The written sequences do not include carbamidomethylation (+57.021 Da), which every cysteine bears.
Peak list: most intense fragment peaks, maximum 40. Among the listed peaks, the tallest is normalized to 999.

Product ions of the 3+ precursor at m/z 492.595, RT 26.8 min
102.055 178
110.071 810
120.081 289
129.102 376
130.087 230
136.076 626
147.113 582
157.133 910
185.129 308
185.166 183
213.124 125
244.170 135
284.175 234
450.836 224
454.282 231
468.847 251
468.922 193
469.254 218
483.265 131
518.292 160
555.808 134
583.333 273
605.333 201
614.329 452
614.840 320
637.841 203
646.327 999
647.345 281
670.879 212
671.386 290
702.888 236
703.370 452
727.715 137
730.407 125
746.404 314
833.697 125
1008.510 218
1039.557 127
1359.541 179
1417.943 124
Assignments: 147.113 -> y1 +K, 284.175 -> y2 +H, 454.282 -> y4 +GL, 646.327 -> y10++, 185.129 -> b2 +AL, 129.102 -> y1-H2O, 130.087 -> y1-NH3, 614.329 -> y10-CH4SO++, 583.333 -> b5-H2O, 157.133 -> a2, 102.055 -> immonium E, 110.071 -> immonium H, 136.076 -> immonium Y
Match: ALM[Oxidation]RLEYEGLHK (90%)
Chemical formula: C65H106N18O19S
Share of listed intensity explained: 53%
Source protein: E3 ubiquitin-protein ligase MYCBP2 (MYCBP2, O75592)
Protein's organism: Homo sapiens
Precursor neutral mass: 1474.763 Da
Residues the ladder does not order: A1-L2, M3-E8, G9-L10

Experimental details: The specimen is from Homo sapiens. The proteins had been digested by trypsin. Precursor fragmentation: HCD.